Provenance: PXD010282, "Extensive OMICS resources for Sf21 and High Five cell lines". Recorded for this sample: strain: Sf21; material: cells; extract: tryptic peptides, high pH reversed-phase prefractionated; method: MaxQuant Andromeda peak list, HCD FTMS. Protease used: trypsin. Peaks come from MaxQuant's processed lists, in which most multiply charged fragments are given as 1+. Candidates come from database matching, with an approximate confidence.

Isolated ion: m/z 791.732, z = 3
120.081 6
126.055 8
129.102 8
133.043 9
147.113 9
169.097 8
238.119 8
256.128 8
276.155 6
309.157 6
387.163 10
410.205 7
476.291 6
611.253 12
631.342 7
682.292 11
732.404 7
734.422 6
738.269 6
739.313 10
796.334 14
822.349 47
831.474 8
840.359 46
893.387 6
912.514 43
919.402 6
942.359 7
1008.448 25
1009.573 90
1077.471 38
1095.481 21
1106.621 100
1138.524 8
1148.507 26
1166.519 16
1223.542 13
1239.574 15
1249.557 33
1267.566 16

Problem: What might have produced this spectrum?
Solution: RDDSHAGTPASATPPPAINAAVEK
ID confidence: 99%

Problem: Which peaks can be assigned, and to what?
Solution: {"y1": 147.11, "y2": 276.16, "y6": 631.34, "y9": 912.51, "y10": 1009.57, "y11": 1106.62, "b3": 387.16, "b5": 611.25, "b6": 682.29, "b7": 739.31, "b8": 840.36, "b10": 1008.45, "b11": 1095.48, "b12": 1166.52, "b13": 1267.57, "y1-18": 129.10, "b8-18": 822.35, "b9-18": 919.40, "b11-18": 1077.47, "b12-18": 1148.51, "b13-18": 1249.56, "a12": 1138.52, "a13": 1239.57, "internal PA": 169.10, "internal GTP-18": 238.12, "internal GTP": 256.13}

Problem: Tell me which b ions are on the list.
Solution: b3, b5, b6, b7, b8, b10, b11, b12 and b13.

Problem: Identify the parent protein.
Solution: Coronin (LOC118275221, A0A9R0EXD6, Spodoptera frugiperda), residues 498 to 521 (shared; other genes: 1).

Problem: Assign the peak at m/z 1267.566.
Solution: The peak at m/z 1267.566 is assigned to b13, which represents the first 13 residues (RDDSHAGTPASAT), charge 1+.

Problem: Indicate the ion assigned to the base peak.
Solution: At m/z 1106.621: y11, corresponding to the last 11 residues (PPPAINAAVEK), charge 1+.